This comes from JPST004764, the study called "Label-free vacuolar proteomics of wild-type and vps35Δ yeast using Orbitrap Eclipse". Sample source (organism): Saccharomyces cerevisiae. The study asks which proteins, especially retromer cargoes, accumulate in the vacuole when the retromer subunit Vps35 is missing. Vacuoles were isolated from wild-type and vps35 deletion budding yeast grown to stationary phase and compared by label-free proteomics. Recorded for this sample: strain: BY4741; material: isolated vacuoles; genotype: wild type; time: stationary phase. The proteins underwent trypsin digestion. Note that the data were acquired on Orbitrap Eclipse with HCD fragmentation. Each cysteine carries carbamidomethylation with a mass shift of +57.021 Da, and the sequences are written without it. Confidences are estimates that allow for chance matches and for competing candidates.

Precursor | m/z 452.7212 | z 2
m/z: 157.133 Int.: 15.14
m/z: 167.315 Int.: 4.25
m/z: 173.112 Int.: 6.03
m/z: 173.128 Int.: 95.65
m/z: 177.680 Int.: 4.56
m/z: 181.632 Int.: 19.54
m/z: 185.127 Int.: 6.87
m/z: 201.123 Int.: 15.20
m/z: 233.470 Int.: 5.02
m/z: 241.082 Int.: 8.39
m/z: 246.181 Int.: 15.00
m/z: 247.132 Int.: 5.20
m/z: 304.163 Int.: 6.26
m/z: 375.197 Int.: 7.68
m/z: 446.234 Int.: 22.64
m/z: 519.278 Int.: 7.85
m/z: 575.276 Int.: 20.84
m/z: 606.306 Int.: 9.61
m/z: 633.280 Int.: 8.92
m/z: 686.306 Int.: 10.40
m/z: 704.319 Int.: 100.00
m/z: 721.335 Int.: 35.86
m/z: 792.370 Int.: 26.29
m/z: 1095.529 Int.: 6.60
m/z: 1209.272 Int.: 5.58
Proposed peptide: SIEEAERA, 0.99
Mods: none | Chemical formula: C36H61N11O16 | Calculated mass: 903.4298 Da | Bond coverage: 4 of 7 | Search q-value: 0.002 | Organism: Saccharomyces cerevisiae | Precursor neutral mass: 903.428 Da | Termini: one end was not made by the enzyme | Order taken from the database: S1-I2, E6-A8
Ions assigned:
375.197 → y3
446.234 → y4
575.276 → y5
704.319 → y6
201.123 → b2
686.306 → y6-H2O
173.128 → a2